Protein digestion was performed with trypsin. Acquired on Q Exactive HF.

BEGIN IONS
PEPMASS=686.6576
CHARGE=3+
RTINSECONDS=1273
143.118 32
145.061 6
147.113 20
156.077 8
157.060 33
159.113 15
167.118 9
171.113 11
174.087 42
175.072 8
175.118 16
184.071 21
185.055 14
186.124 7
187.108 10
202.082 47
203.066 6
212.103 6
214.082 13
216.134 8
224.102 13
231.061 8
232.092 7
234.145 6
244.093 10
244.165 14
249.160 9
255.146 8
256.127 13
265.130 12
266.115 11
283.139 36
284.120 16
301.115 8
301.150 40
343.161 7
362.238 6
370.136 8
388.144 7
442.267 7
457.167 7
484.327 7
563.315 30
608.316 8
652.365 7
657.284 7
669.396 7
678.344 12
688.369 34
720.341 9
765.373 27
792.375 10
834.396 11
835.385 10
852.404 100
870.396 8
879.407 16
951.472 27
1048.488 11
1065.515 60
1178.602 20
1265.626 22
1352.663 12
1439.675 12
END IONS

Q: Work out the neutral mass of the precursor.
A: That works out to 2056.951 Da: (m/z − 1.00728) × 3.

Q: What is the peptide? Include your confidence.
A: NSVSSGSSSSLNVSSDSNSKK
Chance of being right: 98%
Other contenders: -

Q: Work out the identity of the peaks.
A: 145.061 is int. SG; 147.113 is y1; 157.060 is int. SS-H2O; 159.113 is int. SV-CO; 174.087 is a2; 175.072 is int. SS; 184.071 is b2-H2O; 185.055 is b2-NH3; 187.108 is int. SV; 202.082 is b2; 203.066 is int. SD; 214.082 is int. SSG-H2O; 216.134 is int. SK; 232.092 is int. SSG; 283.139 is b3-H2O; 284.120 is b3-NH3; 301.150 is b3; 362.238 is y3; 563.315 is y5; 678.344 is y6; 765.373 is y7; 792.375 is y16²⁺; 834.396 is y8-H2O; 835.385 is y8-NH3; 852.404 is y8; 870.396 is y18-H2O²⁺; 879.407 is y18²⁺; 951.472 is y9; 1048.488 is y10-NH3; 1065.515 is y10; 1178.602 is y11; 1265.626 is y12; 1352.663 is y13